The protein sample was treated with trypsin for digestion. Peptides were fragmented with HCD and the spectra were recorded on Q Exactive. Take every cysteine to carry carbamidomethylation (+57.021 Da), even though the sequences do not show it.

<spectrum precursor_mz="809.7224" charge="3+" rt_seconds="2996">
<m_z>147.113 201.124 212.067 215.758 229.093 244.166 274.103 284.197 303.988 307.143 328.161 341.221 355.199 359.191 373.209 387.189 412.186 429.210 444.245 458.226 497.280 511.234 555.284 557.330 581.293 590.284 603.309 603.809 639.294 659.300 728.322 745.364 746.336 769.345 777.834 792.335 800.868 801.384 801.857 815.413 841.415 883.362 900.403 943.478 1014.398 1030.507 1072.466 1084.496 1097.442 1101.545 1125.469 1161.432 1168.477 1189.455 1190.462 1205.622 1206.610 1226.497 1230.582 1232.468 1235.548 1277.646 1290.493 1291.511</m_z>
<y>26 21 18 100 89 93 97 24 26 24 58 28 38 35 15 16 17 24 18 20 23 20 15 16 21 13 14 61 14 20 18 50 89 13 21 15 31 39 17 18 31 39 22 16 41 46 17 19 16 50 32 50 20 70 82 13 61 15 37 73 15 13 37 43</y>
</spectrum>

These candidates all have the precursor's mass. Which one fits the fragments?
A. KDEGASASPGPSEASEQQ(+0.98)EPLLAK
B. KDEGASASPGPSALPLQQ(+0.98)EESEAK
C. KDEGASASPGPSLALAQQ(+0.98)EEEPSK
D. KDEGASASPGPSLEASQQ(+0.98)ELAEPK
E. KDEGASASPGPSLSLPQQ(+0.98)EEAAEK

KDEGASASPGPSLEASQQ(+0.98)ELAEPK, choice D. The b and y ion matches total 6 for A, 6 for B, 7 for C, 15 for D and 7 for E.

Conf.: very likely, 90%
Next best: KDEGASASPGPSLEASQ(+0.98)QELAEPK [long shot, 5%]
Interpreted peaks for the leading candidate: 147.113 -> y1, 244.166 -> y2, 355.199 -> y3-H2O, 373.209 -> y3, 412.186 -> b4-H2O, 444.245 -> y4, 557.330 -> y5, 581.293 -> internal PGPSLE, 590.284 -> b13-H2O²⁺, 659.300 -> b7, 728.322 -> b8-H2O, 746.336 -> b8, 815.413 -> y7, 841.415 -> y16²⁺, 900.403 -> b10, 943.478 -> y8, 1030.507 -> y9, 1084.496 -> b12, 1101.545 -> y10, 1230.582 -> y11